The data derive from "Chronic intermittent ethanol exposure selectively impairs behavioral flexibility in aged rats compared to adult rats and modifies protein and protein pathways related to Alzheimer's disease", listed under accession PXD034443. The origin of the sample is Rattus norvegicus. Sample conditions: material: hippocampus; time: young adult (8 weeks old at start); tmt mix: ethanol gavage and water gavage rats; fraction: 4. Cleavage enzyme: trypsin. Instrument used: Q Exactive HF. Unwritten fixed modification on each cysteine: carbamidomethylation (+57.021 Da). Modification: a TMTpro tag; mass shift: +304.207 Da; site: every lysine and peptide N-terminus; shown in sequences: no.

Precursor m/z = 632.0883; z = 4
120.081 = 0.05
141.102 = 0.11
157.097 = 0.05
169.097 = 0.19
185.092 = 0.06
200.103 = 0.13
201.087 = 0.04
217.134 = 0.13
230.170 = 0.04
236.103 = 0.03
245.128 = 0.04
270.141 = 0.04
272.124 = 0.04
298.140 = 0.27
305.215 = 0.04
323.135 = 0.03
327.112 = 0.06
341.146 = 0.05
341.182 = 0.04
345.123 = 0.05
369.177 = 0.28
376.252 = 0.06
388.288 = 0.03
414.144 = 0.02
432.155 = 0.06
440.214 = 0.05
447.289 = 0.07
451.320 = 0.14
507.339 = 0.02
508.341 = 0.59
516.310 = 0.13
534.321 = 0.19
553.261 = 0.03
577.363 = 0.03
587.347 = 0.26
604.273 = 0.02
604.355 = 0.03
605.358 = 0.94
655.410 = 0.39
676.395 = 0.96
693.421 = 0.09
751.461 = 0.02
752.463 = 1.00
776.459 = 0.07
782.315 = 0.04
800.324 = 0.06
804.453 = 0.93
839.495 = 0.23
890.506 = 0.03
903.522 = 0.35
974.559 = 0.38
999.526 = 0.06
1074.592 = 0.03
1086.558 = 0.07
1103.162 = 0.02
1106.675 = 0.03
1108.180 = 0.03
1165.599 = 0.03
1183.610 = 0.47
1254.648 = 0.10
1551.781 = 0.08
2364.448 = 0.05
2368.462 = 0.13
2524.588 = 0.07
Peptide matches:
1. AASAAQVAPAEAPSCSPFGK (0.99)
Modified residues: only the fixed ones; Formula: C98[13C]14H179N25[15N]4O34S; Precursor mass error: -0.0 ppm; Backbone bonds with an ion: 17 of 19; Observed mass: 2524.324 Da; Stretches of unproven order: P9-E11
Fragment annotation: 451.320: y1; 508.341: y2; 655.410: y3; 752.463: y4; 839.495: y5; 999.526: y6; 1086.558: y7; 1183.610: y8; 1254.648: y9; 1551.781: y12; 376.252: b1; 447.289: b2; 534.321: b3; 605.358: b4; 676.395: b5; 804.453: b6; 903.522: b7; 974.559: b8; 1165.599: y8-H2O; 516.310: b3-H2O; 587.347: b4-H2O; 577.363: a4; 776.459: a6; 141.102: AP-CO internal; 157.097: PS-CO internal; 169.097: AP internal; 185.092: PS internal; 200.103: AQ internal; 201.087: AE internal; 217.134: PF-CO internal; 245.128: PF internal; 272.124: AEA internal; 298.140: PAE internal; 327.112: PSC-H2O internal; 345.123: PSC internal; 369.177: APAE internal; 432.155: PSCS internal; 553.261: PAEAPS internal; 120.081: imm. F; 305.215: whole tag